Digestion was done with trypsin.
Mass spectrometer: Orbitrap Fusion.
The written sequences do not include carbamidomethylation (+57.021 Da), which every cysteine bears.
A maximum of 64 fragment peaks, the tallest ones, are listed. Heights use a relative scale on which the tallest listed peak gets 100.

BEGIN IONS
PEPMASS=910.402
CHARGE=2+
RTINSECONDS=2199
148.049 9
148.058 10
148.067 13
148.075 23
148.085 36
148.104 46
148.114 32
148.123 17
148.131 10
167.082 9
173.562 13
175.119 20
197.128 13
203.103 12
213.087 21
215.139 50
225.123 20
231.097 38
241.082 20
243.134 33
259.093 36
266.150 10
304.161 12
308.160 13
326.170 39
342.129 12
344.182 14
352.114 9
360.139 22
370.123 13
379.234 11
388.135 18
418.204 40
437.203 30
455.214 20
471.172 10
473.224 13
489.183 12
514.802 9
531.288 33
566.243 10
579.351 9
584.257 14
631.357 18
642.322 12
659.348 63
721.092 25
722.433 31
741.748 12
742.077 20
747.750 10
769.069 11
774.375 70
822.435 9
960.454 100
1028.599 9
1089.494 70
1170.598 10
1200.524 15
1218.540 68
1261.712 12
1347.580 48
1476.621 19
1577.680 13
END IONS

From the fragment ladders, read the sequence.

For the precursor at m/z 910.402 in charge state 2+, the neutral mass is 1818.789 Da.

The y series is read from the C-terminus and starts from water plus a proton (19.018):
y1 175.119: +156.101 = R
y2 304.161: +129.042 = E
y3 418.204: +114.043 = N
y4 531.288: +113.084 = L/I
y5 659.348: +128.060 = Q
y6 774.375: +115.027 = D
y7 960.454: +186.079 = W
y8 1089.494: +129.040 = E
y9 1218.540: +129.046 = E
y10 1347.580: +129.040 = E
y11 1476.621: +129.041 = E
y12 1577.680: +101.059 = T
End of the y ladder to MH+: 242.12 = maybe E + L/I, or N + Q; order not shown

The b ions, taken from the N-terminus, build up from a proton (1.007):
b2 243.134: +242.127 = maybe E + L/I, or K + N; order not shown
b3 344.182: +101.048 = T
b4 473.224: +129.042 = E

Reading, N- to C-terminus: (242.127 Da)TEEEEWDQLNER (unresolved stretches are given as masses). Each L may be isoleucine.

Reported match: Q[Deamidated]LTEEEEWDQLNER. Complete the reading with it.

Q[Deamidated]L weighs 242.127, for the gap of 242.127.
Whole peptide: calculated 1818.791 Da, measured 1818.789.

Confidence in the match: 0.99
Ions assigned:
175.119 y1
203.103 int TE-CO
213.087 int TE-H2O
215.139 a2
225.123 b2-H2O
231.097 int TE
241.082 int EE-H2O
243.134 b2
259.093 int EE
304.161 y2
326.170 b3-H2O
342.129 int TEE-H2O
344.182 b3
360.139 int TEE
370.123 int EEE-H2O
388.135 int EEE
418.204 y3
455.214 b4-H2O
473.224 b4
489.183 int TEEE
531.288 y4
584.257 b5-H2O
642.322 y5-NH3
659.348 y5
774.375 y6
960.454 y7
1089.494 y8
1200.524 y9-H2O
1218.540 y9
1347.580 y10
1476.621 y11
1577.680 y12